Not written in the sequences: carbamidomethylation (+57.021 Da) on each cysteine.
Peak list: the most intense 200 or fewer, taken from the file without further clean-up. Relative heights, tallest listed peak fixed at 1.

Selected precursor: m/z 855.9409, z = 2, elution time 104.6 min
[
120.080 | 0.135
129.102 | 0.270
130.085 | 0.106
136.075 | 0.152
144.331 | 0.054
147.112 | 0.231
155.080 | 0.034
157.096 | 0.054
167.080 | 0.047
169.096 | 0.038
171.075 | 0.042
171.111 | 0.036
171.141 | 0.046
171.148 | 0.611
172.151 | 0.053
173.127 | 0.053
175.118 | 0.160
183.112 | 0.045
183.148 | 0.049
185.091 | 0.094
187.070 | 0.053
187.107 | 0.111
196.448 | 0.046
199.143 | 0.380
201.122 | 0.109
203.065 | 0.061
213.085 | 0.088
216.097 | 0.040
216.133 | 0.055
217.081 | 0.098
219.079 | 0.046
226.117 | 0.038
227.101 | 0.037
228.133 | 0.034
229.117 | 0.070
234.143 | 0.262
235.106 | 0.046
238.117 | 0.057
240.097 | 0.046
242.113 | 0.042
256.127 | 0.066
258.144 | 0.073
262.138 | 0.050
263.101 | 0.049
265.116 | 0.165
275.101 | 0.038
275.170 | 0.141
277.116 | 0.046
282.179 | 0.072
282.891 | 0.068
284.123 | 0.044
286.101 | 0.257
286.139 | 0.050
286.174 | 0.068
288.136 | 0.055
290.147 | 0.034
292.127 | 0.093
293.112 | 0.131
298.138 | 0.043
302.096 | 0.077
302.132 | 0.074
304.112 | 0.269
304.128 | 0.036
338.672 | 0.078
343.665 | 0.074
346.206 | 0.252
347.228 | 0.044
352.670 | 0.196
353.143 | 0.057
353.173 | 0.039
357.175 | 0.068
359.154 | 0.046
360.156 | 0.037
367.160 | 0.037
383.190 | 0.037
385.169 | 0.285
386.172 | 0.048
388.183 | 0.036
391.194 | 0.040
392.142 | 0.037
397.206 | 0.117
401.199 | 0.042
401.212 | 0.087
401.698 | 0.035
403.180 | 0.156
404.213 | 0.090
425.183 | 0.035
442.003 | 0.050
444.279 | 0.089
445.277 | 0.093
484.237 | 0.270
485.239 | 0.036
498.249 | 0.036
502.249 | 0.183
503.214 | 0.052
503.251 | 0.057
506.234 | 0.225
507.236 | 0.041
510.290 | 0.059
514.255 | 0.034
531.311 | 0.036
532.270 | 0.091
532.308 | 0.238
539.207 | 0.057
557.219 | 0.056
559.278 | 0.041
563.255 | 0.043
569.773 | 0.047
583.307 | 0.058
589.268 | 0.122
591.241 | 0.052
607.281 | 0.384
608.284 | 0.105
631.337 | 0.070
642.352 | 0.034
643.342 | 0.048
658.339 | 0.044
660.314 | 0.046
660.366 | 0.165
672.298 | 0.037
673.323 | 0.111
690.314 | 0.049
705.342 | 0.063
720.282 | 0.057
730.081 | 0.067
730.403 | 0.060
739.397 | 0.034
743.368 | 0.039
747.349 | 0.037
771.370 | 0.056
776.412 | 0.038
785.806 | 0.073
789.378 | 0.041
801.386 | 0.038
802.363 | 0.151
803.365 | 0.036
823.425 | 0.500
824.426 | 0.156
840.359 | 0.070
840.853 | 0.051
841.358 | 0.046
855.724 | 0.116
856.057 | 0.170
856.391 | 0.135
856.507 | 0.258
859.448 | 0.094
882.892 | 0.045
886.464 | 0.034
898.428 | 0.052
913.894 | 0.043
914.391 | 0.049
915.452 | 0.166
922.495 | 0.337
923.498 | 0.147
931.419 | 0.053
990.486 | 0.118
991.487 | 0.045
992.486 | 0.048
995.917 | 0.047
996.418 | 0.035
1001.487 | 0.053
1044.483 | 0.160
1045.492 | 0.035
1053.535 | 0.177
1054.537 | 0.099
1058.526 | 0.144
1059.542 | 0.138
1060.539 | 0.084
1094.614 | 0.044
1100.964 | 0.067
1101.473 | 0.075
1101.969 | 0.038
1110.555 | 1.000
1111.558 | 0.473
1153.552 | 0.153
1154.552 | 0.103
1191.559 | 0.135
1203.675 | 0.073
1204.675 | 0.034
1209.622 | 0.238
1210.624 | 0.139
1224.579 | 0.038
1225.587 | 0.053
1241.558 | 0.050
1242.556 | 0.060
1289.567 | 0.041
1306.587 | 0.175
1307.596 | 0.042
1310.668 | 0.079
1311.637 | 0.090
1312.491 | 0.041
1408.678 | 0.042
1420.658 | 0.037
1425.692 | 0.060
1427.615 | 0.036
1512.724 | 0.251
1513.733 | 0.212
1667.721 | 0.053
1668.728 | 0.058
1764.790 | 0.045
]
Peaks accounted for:
* 147.112 = y1 +K
* 275.170 = y3 +GA
* 346.206 = y4 +A
* 445.277 = y5 +V
* 532.308 = y6 +S
* 660.366 = y7 +Q
* 823.425 = y8 +Y
* 922.495 = y9 +V
* 1053.535 = y10 +M
* 1110.555 = y11 +G
* 1209.622 = y12 +V
* 1310.668 = y13 +T
* 1425.692 = y14 +D
* 1512.724 = y15 +S
* 199.143 = b2 +VV
* 286.174 = b3 +S
* 401.199 = b4 +D
* 502.249 = b5 +T
* 658.339 = b7 +VG
* 789.378 = b8 +M
* 129.102 = y1-H2O
* 130.085 = y1-NH3
* 201.122 = y2-NH3
* 258.144 = y3-NH3
* 642.352 = y7-H2O
* 643.342 = y7-NH3
* 1408.678 = y14-NH3
* 383.190 = b4-H2O
* 484.237 = b5-H2O
* 583.307 = b6-H2O
* 771.370 = b8-H2O
* 171.148 = a2
* 157.096 = internal VG
* 169.096 = internal VS-H2O
* 171.111 = internal VA
* 187.107 = internal VS
* 203.065 = internal SD
* 216.097 = internal QS
* 217.081 = internal DT
* 228.133 = internal VAG
* 284.123 = internal VSD-H2O
* 286.101 = internal SDT-H2O
* 288.136 = internal VGM
* 292.127 = internal YQ
* 302.132 = internal VSD
* 304.112 = internal SDT
* 391.194 = internal VYQ
* 403.180 = internal VSDT
* 136.075 = imm Y
* 172.151 = a2 iso1
* 485.239 = b5-H2O iso1
* 503.251 = b5 iso1
* 824.426 = y8 iso1
* 923.498 = y9 iso1
* 1054.537 = y10 iso1
* 1111.558 = y11 iso1
* 1210.624 = y12 iso1
* 1513.733 = y15 iso1
Candidates, best first: {"VVSDTVGMVYQSVAGAK": "99%"}
PTMs: none | Chemical formula: C74H123N19O25S | Calculated mass: 1709.8658 Da | Matched intensity: 47% | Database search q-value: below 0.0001 | Precursor neutral mass: 1709.867 Da | Order taken from the database: G15-A16
Further peaks fit a co-eluting peptide: EYLDFEIENGTPER (2+), giving y1 175.118, b2 293.112, y3 401.212, y5 559.278, y6 673.323, y7 802.363, y8 915.452, y9 1044.483, y10 1191.559, y11 1306.587

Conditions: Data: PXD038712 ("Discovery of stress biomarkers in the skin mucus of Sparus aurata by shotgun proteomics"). Derived from Sparus aurata. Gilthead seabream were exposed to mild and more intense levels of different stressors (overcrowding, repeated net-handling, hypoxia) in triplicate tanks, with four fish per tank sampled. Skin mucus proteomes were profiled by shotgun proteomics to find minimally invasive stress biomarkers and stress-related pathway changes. Sample details: material: skin mucus; treatment: hypoxia. Cleaved with trypsin. Measured on Q Exactive.